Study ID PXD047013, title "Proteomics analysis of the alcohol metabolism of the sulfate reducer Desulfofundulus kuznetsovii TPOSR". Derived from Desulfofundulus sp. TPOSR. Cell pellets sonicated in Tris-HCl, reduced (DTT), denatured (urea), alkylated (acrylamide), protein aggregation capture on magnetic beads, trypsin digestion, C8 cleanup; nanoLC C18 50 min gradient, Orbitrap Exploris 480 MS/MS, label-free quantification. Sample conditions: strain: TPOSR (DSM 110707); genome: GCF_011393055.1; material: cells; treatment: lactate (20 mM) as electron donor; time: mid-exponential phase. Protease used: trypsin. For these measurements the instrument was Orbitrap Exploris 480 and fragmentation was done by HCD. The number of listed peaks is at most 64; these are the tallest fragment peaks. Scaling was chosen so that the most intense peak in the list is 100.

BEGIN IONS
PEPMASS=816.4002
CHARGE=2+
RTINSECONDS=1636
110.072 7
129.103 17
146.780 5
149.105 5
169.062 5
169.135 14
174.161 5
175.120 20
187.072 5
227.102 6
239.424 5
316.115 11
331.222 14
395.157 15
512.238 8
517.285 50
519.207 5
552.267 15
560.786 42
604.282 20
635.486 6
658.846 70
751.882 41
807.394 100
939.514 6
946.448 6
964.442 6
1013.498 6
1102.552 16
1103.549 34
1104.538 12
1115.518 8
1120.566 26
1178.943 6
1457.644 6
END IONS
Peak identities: b(2)-H2O+ (169.062) | y(1)+ (175.120) | b(2)+ (187.072) | internal EP (227.102) | b(3)+ (316.115) | y(2)+ (331.222) | b(4)-H2O+ (395.157) | b(5)+ (512.238) | y(4)+ (517.285) | y(9)-NH3++ (552.267) | y(9)++ (560.786) | internal PMFID (604.282) | y(11)++ (658.846) | y(13)++ (751.882) | prec-H2O++ (807.394) | y(9)-H2O+ (1102.552) | b(10)+ (1115.518) | y(9)+ (1120.566)
Ranked matches: {"EGEPVPMFIDGERR": "near certain"}
Mods: none; Formula: C70H110N20O23S; Matched intensity: 76%; Cleavages seen: 7 of 13; Protein match: Tetratricopeptide repeat-containing protein (SAMN02745219_01512, A0A1M6FQ53)